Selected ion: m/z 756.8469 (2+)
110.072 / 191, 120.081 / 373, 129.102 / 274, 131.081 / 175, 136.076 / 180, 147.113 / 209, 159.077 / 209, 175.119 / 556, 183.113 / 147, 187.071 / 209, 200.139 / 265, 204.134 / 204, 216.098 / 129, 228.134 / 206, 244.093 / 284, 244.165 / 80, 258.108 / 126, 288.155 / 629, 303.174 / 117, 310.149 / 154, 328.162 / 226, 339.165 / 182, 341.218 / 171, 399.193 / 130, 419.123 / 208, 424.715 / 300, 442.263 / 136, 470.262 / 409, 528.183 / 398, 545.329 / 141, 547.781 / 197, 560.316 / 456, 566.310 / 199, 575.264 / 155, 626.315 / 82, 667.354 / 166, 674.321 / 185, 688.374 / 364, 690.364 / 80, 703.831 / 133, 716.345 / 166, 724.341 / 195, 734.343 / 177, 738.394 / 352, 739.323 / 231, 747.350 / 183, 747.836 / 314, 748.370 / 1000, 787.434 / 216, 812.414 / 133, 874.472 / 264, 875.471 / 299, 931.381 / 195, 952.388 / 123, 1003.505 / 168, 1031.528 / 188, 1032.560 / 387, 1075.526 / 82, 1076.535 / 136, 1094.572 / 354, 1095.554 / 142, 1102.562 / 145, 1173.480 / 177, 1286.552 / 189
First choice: MGDDPANSVVDAHGK - 0.90
Formula: C61H97N19O24S
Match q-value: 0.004
Observed mass: 1511.679 Da
Order taken from the database: M1-D4, P5-N7, S8-H13
Marked peaks: y1 +K 147.113, y2 +G 204.134, y8 812.414, y11^2 +PAN 547.781, b4 419.123, y1-H2O 129.102, y11-H2O 1076.535, precursor-H2O^2 747.836, imm(H) 110.072

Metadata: Recorded for this sample: organism: Synechococcus; treatment: cyanophage infection. Peptides were produced with trypsin as the protease. Acquisition details: instrument Q Exactive, fragmentation HCD.